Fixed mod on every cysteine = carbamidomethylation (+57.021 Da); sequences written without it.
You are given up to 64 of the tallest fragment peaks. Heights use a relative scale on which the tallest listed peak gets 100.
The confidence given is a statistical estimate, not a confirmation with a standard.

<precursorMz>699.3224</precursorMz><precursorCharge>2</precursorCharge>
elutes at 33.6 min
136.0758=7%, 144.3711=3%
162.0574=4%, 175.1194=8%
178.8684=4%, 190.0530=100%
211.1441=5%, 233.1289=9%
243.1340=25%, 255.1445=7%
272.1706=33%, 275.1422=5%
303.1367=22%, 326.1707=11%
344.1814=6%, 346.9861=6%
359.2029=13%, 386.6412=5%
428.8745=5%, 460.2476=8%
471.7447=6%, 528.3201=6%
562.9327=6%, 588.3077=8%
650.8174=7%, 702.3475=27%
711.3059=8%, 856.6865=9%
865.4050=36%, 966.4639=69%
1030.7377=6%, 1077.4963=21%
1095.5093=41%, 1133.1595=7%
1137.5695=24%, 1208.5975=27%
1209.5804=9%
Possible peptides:
* [+42.0106]-M[+15.9949]IETYNQTSPR, secure
Chemical formula: C58H92N16O22S; Monoisotopic mass: 1396.6293 Da; Measured neutral mass: 1396.630 Da; Order not shown by the fragments: none
Fragment annotation: b1 (190.0530) | y8 (966.4639) | y9 (1095.5093) | y7 (865.4050) | y2 (272.1706) | y6 (702.3475) | y10 (1208.5975) | int IE (243.1340) | b2 (303.1367) | y9-H2O (1077.4963) | y3 (359.2029) | int IET-H2O (326.1707) | y1 (175.1194) | y4 (460.2476) | y5 (588.3077) | imm. Y (136.0758) | y2-NH3 (255.1445) | int IET (344.1814) | a2 (275.1422) | a1 (162.0574)

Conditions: The sample was obtained from Homo sapiens. The proteins underwent trypsin digestion. The method of fragmentation was HCD.